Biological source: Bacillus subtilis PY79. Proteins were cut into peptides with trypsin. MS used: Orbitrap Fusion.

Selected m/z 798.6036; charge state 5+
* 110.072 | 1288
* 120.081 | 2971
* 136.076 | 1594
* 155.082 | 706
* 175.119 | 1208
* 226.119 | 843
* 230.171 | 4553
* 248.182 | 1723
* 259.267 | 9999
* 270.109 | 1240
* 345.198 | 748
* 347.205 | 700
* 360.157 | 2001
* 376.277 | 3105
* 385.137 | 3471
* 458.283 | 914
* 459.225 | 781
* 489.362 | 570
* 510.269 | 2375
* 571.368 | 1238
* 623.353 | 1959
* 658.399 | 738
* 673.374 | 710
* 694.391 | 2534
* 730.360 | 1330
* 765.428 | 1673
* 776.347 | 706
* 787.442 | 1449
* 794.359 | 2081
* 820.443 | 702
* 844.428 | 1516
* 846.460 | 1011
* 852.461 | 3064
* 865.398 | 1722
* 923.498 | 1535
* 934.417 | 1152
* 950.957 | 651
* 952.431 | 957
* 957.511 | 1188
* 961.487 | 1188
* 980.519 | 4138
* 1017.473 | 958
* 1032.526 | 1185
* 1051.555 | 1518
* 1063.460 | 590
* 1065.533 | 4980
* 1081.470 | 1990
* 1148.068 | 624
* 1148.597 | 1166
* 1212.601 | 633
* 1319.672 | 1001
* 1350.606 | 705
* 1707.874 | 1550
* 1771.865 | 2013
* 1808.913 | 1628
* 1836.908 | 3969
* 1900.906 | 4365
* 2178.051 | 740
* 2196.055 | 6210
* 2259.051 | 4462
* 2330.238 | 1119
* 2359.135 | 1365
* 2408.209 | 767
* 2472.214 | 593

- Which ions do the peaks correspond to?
  175.12 [y1], 347.21 [y3], 510.27 [y4], 623.35 [y5], 694.39 [y6], 765.43 [y7], 852.46 [y8], 923.50 [y9], 980.52 [y10], 1051.56 [y11], 1319.67 [y15], 794.36 [b6], 865.40 [b7], 952.43 [b8], 1081.47 [b9], 1771.87 [b13], 1900.91 [b14], 950.96 [b14++], 2359.14 [b18], 2472.21 [b19], 730.36 [b6-CH4SO], 776.35 [b6-H2O], 934.42 [b8-H2O], 1017.47 [b9-CH4SO], 1063.46 [b9-H2O], 1350.61 [b12-CH4SO], 1707.87 [b13-CH4SO], 1836.91 [b14-CH4SO], 2196.06 [b17-CH4SO], 2408.21 [b19-CH4SO], 226.12 [internal-GPA], 360.16 [internal-PFD], 459.23 [internal-PFDV], 673.37 [internal-ADK(tmt)E], 120.08 [immonium F], 136.08 [immonium Y], 230.17 [whole tag]

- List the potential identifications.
  (tmt)-M(ox)GSGTDASEFADK(tmt)EPFDVLVVGGGPAGASAAIYTAR
How sure: 98%